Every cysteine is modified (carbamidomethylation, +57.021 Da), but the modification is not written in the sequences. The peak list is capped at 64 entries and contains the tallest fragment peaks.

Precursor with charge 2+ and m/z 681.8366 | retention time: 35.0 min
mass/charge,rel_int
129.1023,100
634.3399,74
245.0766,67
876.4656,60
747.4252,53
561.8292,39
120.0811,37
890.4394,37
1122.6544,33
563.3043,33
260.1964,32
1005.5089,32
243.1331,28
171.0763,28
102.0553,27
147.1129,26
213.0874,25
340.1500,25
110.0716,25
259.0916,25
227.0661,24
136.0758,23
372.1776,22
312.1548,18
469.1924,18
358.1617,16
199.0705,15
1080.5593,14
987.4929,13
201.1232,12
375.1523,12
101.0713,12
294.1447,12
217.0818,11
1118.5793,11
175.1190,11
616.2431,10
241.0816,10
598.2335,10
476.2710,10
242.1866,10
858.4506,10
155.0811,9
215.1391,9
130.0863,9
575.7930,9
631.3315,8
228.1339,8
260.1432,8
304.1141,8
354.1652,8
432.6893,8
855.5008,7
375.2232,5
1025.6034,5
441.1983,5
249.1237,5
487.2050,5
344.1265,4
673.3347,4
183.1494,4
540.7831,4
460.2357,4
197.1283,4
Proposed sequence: EDLEEIASTDLK
Posterior probability: 99%
Modifications: none
Chemical formula: C57H95N13O25
Theoretical neutral mass: 1361.6562 Da
Share of listed intensity explained: 64%
Protein: Immunoglobulin-binding protein 1 (IGBP1, P78318)
Protein's organism: Homo sapiens
Order not shown by the fragments: E1-D2
Ion assignments:
| m/z | ion |
|---|---|
| 102.0553 | a1 |
| 129.1023 | y1-H2O |
| 130.0863 | y1-NH3 |
| 147.1129 | y1 |
| 215.1391 | int(LE-CO) |
| 217.0818 | a2 |
| 227.0661 | b2-H2O |
| 241.0816 | int(EE-H2O) |
| 242.1866 | y2-H2O |
| 243.1331 | int(LE) |
| 245.0766 | b2 |
| 259.0916 | int(EE) |
| 260.1964 | y2 |
| 304.1141 | int(STD) |
| 340.1500 | b3-H2O |
| 354.1652 | int(LEE-H2O) |
| 358.1617 | b3 |
| 372.1776 | int(LEE) |
| 375.1523 | int(ASTD) |
| 375.2232 | y3 |
| 469.1924 | b4-H2O |
| 476.2710 | y4 |
| 487.2050 | b4 |
| 563.3043 | y5 |
| 598.2335 | b5-H2O |
| 616.2431 | b5 |
| 634.3399 | y6 |
| 747.4252 | y7 |
| 858.4506 | y8-H2O |
| 876.4656 | y8 |
| 987.4929 | y9-H2O |
| 1005.5089 | y9 |

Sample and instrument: Source species: Homo sapiens. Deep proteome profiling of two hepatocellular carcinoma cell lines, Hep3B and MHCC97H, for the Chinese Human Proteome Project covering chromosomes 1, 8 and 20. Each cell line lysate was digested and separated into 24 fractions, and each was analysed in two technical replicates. Fragmentation method: HCD.